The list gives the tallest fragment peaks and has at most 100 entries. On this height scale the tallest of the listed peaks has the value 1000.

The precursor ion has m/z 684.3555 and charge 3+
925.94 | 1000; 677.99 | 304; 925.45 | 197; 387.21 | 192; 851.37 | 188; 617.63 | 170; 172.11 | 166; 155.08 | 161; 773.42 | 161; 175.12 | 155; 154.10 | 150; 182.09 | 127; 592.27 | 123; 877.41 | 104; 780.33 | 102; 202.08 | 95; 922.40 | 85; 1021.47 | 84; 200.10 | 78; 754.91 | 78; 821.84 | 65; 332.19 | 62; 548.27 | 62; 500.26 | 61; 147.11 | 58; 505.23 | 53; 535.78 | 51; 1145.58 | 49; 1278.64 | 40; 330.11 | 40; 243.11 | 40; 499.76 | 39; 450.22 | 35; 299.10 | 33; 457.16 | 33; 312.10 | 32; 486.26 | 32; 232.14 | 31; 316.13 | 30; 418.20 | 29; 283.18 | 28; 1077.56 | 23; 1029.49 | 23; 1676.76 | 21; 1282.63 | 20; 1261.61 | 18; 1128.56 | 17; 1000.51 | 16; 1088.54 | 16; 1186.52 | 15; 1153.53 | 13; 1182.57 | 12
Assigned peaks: y7++ = 387.21 | y7 = 773.42 | b2 = 202.08 | y14++ = 754.91 | y3 = 332.19 | y5 = 548.27 | y1 = 147.11 | y10-H2O++ = 535.78 | y11 = 1145.58 | b12 = 1278.64 | b3-NH3 = 299.10 | b3 = 316.13 | y12 = 1282.63 | b12-NH3 = 1261.61 | y11-NH3 = 1128.56
First choice: SNNQVLLHGISDPKTDGQK
Chance of being right: 99%
Precursor mass error: +0.2 ppm
Intensity explained: 20%
Backbone bonds with an ion: 9 of 18
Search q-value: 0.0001
Protein: Bromodomain adjacent to zinc finger domain protein 2B (Baz2b, A2AUY4)
Location: 249-267
Neutral mass: 2050.045 Da
Order not shown by the fragments: S1-N2, Q4-V5, G9-D12, P13-K14, T15-D16, G17-Q18

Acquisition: The sample was taken from Mus musculus. Experimental condition: material: nuclear extract; extract: GFP-trap immunoprecipitate. The protease used was trypsin. Instrument: Q Exactive HF-X, HCD.